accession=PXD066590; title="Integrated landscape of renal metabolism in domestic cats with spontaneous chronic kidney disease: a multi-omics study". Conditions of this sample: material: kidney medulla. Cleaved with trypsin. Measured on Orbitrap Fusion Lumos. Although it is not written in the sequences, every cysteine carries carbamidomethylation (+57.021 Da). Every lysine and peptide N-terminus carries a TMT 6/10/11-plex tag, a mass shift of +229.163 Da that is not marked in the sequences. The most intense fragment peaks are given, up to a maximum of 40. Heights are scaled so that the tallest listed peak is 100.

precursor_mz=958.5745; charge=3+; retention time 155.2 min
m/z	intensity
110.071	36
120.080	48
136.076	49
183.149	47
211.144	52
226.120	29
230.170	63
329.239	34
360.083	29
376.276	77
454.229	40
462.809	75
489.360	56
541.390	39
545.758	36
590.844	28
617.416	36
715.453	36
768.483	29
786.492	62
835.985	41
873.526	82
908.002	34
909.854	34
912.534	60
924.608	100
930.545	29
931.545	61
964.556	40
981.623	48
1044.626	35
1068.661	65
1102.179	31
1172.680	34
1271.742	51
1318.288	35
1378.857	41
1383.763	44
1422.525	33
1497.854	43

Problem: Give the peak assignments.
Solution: y1 +K = 376.28, y2 +L = 489.36, y3 +Q = 617.42, y6 +PPL = 924.61, y6^2 = 462.81, y7 +G = 981.62, y8 +S = 1068.66, y18^2 = 1044.63, b1 +V = 329.24, b3 +VL = 541.39, b5 +SS = 715.45, b6 +A = 786.49, b7 +S = 873.53, b8 +G = 930.55, b12 = 1383.76, b6-H2O = 768.48, b8-H2O = 912.53, internal-LP-CO = 183.15, internal-LP = 211.14, internal-PQ = 226.12, internal-PQLD = 454.23, tag ion = 230.17

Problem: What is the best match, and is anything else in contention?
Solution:
#1 VVLSSASGPQLDLPLVSGPPLQLK 99%

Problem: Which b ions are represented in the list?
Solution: b1, b3, b5, b6, b7, b8 and b12.

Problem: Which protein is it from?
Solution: Sex hormone-binding globulin (SHBG, A0ABI8A7Z9), residues 278 to 301.

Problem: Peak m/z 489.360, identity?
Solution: It is y2 at m/z 489.360: the last 2 residues (LK), charge 1+.

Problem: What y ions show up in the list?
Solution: y1, y2, y3, y6, y7, y8 and y18.